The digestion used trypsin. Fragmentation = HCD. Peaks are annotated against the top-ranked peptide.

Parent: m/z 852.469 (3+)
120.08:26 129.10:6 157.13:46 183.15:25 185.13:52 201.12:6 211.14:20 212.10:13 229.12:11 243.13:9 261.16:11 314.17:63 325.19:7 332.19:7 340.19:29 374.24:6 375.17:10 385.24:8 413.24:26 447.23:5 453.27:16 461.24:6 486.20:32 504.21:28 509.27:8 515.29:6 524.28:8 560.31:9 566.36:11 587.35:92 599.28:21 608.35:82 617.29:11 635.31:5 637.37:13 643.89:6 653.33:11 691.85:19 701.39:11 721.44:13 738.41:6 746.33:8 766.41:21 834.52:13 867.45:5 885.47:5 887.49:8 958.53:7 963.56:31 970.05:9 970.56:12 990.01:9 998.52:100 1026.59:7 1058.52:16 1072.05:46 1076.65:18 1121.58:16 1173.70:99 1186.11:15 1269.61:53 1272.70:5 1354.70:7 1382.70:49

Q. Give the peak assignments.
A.
  261.16 y2
  374.24 y3
  608.35 y5
  721.44 y6
  834.52 y7
  963.56 y8
  1076.65 y9
  1173.70 y10
  587.35 y10 2+
  643.89 y11 2+
  970.05 y17 2+
  1026.59 y18 2+
  504.21 b5
  617.29 b6
  746.33 b7
  1058.52 b10
  1269.61 b12
  635.31 b12 2+
  1382.70 b13
  691.85 b13 2+
  129.10 y1-H2O
  486.20 b5-H2O
  599.28 b6-H2O
  1354.70 a13
  183.15 internal-IP-CO
  211.14 internal-IP
  212.10 internal-PN
  243.13 internal-IE
  325.19 internal-PNI
  340.19 internal-PIE
  453.27 internal-IPIE
  509.27 internal-PSPNI
  566.36 internal-PIELI
  120.08 F immonium
  970.56 y17 2+ M+1

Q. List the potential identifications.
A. [-17.0265]-QGSFTIEKPSPNIPIELIPHINK
Confidence: almost certain

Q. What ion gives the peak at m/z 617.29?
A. The signal at m/z 617.29 corresponds to b6, namely the first 6 residues (QGSFTI), charge 1+.

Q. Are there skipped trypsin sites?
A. None present.